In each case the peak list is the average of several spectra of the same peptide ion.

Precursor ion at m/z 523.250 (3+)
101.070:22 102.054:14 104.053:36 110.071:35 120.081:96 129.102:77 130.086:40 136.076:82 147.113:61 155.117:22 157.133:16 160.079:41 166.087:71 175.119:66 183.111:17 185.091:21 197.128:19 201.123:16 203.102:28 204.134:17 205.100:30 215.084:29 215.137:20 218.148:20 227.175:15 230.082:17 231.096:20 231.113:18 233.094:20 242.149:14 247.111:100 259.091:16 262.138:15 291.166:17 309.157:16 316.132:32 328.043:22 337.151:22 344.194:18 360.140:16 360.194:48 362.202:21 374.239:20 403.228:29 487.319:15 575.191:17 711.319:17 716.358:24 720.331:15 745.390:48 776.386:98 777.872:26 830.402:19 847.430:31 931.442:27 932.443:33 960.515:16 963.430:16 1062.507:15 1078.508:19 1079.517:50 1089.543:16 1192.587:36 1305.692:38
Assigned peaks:
  147.11 y1
  218.15 y2
  374.24 y4
  487.32 y5
  776.39 y7
  847.43 y8
  960.52 y9
  1089.54 y10
  129.10 y1-H2O
  130.09 y1-NH3
  201.12 y2-NH3
  830.40 y8-NH3
  185.09 b2-CH4SO
  102.05 imm. E
  104.05 imm. M
Peptide: M[Oxidation]TTEELAEC[Carbamidomethyl]LGVAK
How sure: 0.99
Formula: C64H110N16O25S2 | Share of listed intensity explained: 25% | Protein: Uncharacterized protein YfeD (yfeD, P27238) | Position in protein: 8-21 | Taxon: Escherichia coli | Residues whose order the peaks leave open: M1-E4, E8-C9, G11-V12

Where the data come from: Organism(s): Escherichia coli. The spectra were recorded with HCD fragmentation.